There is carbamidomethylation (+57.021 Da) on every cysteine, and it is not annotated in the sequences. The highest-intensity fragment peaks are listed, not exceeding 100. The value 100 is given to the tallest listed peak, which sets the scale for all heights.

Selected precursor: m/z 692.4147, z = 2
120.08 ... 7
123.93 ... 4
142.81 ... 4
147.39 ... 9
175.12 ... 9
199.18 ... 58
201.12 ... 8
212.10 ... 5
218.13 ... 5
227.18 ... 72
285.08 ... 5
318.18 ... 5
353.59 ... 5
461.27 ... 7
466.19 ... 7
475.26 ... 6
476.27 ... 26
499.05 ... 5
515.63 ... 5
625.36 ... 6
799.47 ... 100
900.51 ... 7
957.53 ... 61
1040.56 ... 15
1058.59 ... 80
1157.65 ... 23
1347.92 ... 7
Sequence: LLVTGTPLQNSLK
Reliability: 99%
Modified residues: none | Elemental formula: C62H110N16O19 | Backbone bonds with an ion: 6 of 12 | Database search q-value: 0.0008
Marked peaks:
m/z 199.18: a2
m/z 201.12: VT internal
m/z 227.18: b2
m/z 461.27: y4
m/z 799.47: y7
m/z 900.51: y8
m/z 957.53: y9
m/z 1040.56: y10-H2O
m/z 1058.59: y10
m/z 1157.65: y11

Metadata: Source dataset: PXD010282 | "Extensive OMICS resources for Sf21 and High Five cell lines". Organisms in this study: Spodoptera frugiperda and Trichoplusia ni. Recorded for this sample: strain: High Five; material: cells; extract: tryptic peptides, high pH reversed-phase prefractionated; method: MaxQuant Andromeda peak list, HCD FTMS. Protease for the digest: trypsin. Where isotope peaks gave a fragment's charge, it was converted to its singly charged m/z.